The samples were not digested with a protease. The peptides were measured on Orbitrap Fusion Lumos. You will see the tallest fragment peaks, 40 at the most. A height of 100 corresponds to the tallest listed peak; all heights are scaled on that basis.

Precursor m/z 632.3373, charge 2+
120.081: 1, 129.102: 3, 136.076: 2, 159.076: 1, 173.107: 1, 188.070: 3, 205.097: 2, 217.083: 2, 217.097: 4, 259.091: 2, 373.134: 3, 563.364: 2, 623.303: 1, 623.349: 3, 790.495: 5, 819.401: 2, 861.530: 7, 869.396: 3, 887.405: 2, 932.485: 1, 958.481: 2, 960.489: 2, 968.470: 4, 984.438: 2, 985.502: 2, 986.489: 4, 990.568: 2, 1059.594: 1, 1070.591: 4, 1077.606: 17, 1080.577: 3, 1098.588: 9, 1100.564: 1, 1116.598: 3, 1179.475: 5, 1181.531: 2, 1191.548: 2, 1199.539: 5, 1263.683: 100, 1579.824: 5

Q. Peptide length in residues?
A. Residue count: 11.

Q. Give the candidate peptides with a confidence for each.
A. GESEANIRKLF
How sure: secure

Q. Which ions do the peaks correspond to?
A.
y4 563.364
y6 790.495
y7 861.530
y8 990.568
y9 1077.606
b9 985.502
b10 1098.588
y9-H2O 1059.594
b9-NH3 968.470
b10-H2O 1080.577
a2 159.076
a10 1070.591
immonium F 120.081

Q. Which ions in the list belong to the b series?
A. b9 and b10.

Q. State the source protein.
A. Vesicle-fusing ATPase (NSF, P46459), residues 296 to 306.

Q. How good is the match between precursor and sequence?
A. Referenced to the computed m/z of 632.3382, the error is -1.5 ppm.

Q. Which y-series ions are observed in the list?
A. y4, y6, y7, y8 and y9.